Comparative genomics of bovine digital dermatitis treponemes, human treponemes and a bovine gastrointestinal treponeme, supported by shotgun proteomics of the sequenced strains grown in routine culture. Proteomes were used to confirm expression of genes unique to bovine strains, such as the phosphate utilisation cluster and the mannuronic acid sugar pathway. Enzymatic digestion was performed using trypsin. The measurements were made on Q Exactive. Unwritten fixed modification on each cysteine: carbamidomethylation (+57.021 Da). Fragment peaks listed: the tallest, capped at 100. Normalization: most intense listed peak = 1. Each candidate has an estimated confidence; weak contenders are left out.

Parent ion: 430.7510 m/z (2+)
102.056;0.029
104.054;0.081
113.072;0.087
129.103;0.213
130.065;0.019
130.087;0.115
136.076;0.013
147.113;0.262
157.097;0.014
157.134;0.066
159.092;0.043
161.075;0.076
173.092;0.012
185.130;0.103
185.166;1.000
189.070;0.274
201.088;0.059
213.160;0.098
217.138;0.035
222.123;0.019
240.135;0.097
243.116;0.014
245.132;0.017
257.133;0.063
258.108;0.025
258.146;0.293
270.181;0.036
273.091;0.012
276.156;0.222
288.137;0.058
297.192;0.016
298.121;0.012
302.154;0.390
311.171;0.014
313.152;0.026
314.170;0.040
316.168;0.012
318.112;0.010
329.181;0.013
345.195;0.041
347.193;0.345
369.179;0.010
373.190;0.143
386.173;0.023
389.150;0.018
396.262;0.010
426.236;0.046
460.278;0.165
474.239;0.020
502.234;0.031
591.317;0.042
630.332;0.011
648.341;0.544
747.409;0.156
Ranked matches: {"LVGMLAEK": 0.99}
Formula: C38H69N9O11S
Mass error: +4.3 ppm
Backbone bonds with an ion: 7 of 7
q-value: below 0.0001
Assignments: 147.113: y1+, 276.156: y2+, 347.193: y3+, 460.278: y4+, 591.317: y5+, 648.341: y6+, 747.409: y7+, 213.160: b2+, 270.181: b3+, 129.103: y1-H2O+, 130.087: y1-NH3+, 258.146: y2-H2O+, 329.181: y3-H2O+, 630.332: y6-H2O+, 185.166: a2+, 157.097: int VG, 157.134: int LA-CO, 161.075: int GM-CO, 173.092: int AE-CO, 185.130: int LA, 189.070: int GM, 201.088: int AE, 217.138: int ML-CO, 245.132: int ML, 288.137: int VGM, 302.154: int GML, 314.170: int LAE, 316.168: int MLA, 373.190: int GMLA, 102.056: immonium E, 104.054: immonium M